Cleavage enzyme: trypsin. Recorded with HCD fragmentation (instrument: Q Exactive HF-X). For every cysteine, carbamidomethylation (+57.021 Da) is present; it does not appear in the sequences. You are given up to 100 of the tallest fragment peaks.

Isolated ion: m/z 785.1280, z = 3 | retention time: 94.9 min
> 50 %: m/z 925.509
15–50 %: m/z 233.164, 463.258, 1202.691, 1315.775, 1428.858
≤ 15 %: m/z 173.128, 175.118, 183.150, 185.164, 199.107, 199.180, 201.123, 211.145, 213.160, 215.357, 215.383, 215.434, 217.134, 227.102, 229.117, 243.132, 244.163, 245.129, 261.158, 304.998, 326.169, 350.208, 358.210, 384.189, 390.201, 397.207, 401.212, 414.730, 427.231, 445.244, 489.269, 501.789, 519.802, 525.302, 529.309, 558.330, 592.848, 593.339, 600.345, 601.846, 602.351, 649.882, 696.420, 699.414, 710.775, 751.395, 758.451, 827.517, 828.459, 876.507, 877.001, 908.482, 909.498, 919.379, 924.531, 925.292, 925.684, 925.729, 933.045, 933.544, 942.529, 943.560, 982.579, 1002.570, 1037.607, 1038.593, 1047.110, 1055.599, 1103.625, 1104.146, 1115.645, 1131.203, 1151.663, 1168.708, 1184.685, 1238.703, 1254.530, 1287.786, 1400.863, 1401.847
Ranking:
1. FLEVLRPFISILPEVAKPER | 99%
Mods: none
Formula: C112H181N27O28
Explained intensity: 87%
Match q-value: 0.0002
Order not fixed by the main ion series: F1-L2, P7-F8, P18-E19
Peak identities: 173.128 int IS-CO, 175.118 y1, 185.164 int VL-CO, 199.107 int PE-CO, 201.123 int IS, 213.160 int VL, 217.134 int PF-CO, 227.102 int PE, 229.117 int EV, 233.164 a2, 243.132 int LE, 245.129 int PF, 261.158 b2, 326.169 int PEV, 350.208 y6++, 358.210 int PFI, 384.189 y3-NH3, 390.201 b3, 397.207 int PEVA, 401.212 y3, 414.730 y7++, 445.244 int PFIS, 463.258 y8++, 489.269 b4, 501.789 b8++, 519.802 y9++, 525.302 int PEVAK, 529.309 y4, 558.330 b9++, 592.848 b10-H2O++, 593.339 b10-NH3++, 600.345 y5, 601.846 b10++, 602.351 b5, 649.882 b11-NH3++, 699.414 y6, 758.451 b6, 828.459 y7, 876.507 y15++, 877.001 y15++ iso1, 908.482 y8-NH3, 924.531 y16-NH3++, 925.509 y8, 933.045 y16++, 933.544 y16++ iso1, 982.579 y17++, 1002.570 b8, 1038.593 y9, 1047.110 y18++, 1115.645 b9, 1151.663 y10, 1184.685 b10-H2O, 1202.691 b10, 1238.703 y11, 1315.775 b11, 1400.863 a12, 1428.858 b12